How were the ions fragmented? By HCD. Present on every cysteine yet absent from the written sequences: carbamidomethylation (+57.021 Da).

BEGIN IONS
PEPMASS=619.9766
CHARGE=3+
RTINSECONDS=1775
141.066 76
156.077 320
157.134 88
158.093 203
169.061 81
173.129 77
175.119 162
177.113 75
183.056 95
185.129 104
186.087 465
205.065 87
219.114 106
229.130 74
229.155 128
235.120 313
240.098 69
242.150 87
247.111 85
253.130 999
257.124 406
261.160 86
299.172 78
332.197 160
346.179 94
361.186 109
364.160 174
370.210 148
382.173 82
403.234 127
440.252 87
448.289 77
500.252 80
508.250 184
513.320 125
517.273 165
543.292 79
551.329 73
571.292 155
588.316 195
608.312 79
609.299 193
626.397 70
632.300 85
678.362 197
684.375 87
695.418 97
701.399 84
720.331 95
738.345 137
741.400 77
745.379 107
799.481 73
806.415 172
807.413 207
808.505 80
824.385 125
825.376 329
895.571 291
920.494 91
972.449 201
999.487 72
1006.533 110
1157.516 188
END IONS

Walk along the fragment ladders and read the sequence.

The precursor appears at m/z 619.9766 with charge 3+; its neutral mass is 1856.908 Da.

The y-ion series, read from the C-terminus, with a start of 19.018 (water plus a proton):
y1 156.077: +137.059 = H
y2 253.130: +97.053 = P
y3 382.173: +129.043 = a gap consistent with E
y5 609.299: +227.126 = a gap, perhaps A + R, or L/I + N, or Q + V
y6 738.345: +129.046 = E
y7 825.376: +87.031 = S
y8 972.449: +147.073 = F
y10 1157.516: +185.067 = a gap, perhaps A + N, or G + Q
Mass difference, last y ion to MH+: 700.40 = an unresolved gap

b ions read from the N-terminal end; the starting point is a proton (1.007):
b2 186.087: +185.080 = a gap, perhaps A + N, or G + Q
b3 257.124: +71.037 = A
b4 370.210: +113.086 = L/I
b5 517.273: +147.063 = F
b6 588.316: +71.043 = A
b7 701.399: +113.083 = L/I

Combined: <185.080>ALFAL<185.067>FSE<227.126><129.043>PH. These steps give only the mass of each gap. Leu and Ile weigh the same, so both are written L.

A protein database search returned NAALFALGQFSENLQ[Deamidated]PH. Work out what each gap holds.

Gap 185.080 -> NA (185.080)
Gap 185.067 -> GQ (185.080)
Gap 227.126 -> NL (227.127)
Gap 129.043 -> Q[Deamidated] (129.043)
The peptide's calculated mass is 1856.906 Da.

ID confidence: probable
Competing matches: NAALFALGQFSEN[Deamidated]LQPH (unlikely)
Fragment assignments, taking the likeliest candidate: y2 (253.130) | b2 (186.087) | b3 (257.124) | y7 (825.376) | y1 (156.077) | y2-H2O (235.120) | a2 (158.093) | y8 (972.449) | b6 (588.316) | y5 (609.299) | y10 (1157.516) | y3-H2O (364.160) | b5 (517.273) | ALF internal (332.197) | b6-NH3 (571.292) | b4 (370.210) | y6 (738.345) | AALF internal (403.234) | FA internal (219.114) | AL internal (185.129) | y6-H2O (720.331) | AL-CO internal (157.134) | b7-NH3 (684.375) | ALG internal (242.150) | LF internal (261.160) | b7 (701.399) | y3 (382.173) | b2-NH3 (169.061) | b5-NH3 (500.252) | LGQ internal (299.172) | b8-NH3 (741.400) | a3 (229.130) | b3-NH3 (240.098)